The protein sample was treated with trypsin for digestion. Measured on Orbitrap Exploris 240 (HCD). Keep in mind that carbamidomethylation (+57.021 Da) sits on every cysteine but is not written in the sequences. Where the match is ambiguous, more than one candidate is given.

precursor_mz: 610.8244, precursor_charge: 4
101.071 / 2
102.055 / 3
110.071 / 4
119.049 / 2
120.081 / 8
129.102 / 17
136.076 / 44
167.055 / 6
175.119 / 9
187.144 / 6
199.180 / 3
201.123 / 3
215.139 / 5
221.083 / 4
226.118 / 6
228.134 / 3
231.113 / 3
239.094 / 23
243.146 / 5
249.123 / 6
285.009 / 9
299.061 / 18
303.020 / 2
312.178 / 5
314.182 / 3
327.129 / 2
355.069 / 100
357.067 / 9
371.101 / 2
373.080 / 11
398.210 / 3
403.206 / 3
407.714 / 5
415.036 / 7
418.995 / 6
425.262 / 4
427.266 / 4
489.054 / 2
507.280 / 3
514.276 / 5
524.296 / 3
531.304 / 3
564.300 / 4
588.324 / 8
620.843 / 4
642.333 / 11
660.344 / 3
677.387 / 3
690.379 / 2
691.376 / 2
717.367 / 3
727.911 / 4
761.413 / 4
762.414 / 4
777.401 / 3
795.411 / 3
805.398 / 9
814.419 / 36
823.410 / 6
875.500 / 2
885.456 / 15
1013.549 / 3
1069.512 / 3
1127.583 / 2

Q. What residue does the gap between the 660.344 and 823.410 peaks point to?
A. Here the gap is 163.066, a match for tyrosine (Y) with its residue mass of 163.063.

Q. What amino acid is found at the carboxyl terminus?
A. Arginine [R].

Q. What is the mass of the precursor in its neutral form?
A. By the relation M = (m/z − 1.00728) × 4, M is 2439.268 Da.

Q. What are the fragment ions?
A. y1 175.119; y2 312.178; y3 425.262; y4 588.324; y5 717.367; y6 814.419; y6++ 407.714; y7 885.456; y8 1013.549; y8++ 507.280; y9++ 564.300; y10++ 620.843; y11++ 677.387; y12++ 727.911; b5 660.344; b6 823.410; b4-H2O 514.276; b5-H2O 642.333; b6-H2O 805.398; b6-H2O++ 403.206; b8-H2O 1069.512; a1 102.055; a2 249.123; a6 795.411; int(TL-CO) 187.144; int(TL) 215.139; int(LN) 228.134; int(NK) 243.146; int(NKA) 314.182; int(LNKA) 427.266; int(FVRQ) 531.304; Q immonium 101.071; H immonium 110.071; F immonium 120.081; Y immonium 136.076

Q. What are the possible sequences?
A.
1. EFVRQYYTLLNKAPEYLHR (secure)

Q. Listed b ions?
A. b5 and b6.

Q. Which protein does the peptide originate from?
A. Ras GTPase-activating protein-binding protein 2 (G3BP2, Q9UN86), residues 14 to 32.